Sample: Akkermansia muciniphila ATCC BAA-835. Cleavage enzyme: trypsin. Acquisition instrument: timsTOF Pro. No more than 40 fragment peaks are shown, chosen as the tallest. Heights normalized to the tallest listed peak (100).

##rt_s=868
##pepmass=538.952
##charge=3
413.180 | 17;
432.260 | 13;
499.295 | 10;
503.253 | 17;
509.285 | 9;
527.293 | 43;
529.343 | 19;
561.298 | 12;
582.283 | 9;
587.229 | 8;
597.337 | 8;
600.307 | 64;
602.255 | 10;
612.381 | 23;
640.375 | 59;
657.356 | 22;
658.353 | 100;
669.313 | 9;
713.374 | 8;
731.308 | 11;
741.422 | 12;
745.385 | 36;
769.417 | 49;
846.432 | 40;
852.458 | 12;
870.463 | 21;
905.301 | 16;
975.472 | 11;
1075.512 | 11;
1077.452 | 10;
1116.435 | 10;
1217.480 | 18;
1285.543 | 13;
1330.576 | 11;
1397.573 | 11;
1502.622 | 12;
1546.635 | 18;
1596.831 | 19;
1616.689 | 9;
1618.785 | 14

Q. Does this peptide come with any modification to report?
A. Modifications to report: none.

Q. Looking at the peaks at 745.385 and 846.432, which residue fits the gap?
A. The gap equals 101.047 and corresponds to threonine (T), which has a residue mass of 101.048.

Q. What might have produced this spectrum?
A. ATRPTLETSPEWVK [99%]

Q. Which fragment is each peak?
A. 413.180: int. PEW, 432.260: y3, 499.295: a5, 509.285: b5-H2O, 527.293: b5, 561.298: y4, 612.381: a6, 640.375: b6, 658.353: y5, 713.374: y12-NH3 2+, 741.422: a7, 745.385: y6, 769.417: b7, 846.432: y7, 852.458: b8-H2O, 870.463: b8, 975.472: y8

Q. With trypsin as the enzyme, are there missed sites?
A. No, none.

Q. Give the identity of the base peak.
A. It is y5 at m/z 658.353: the last 5 residues (PEWVK), charge 1+.

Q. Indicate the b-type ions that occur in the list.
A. b5, b6, b7 and b8.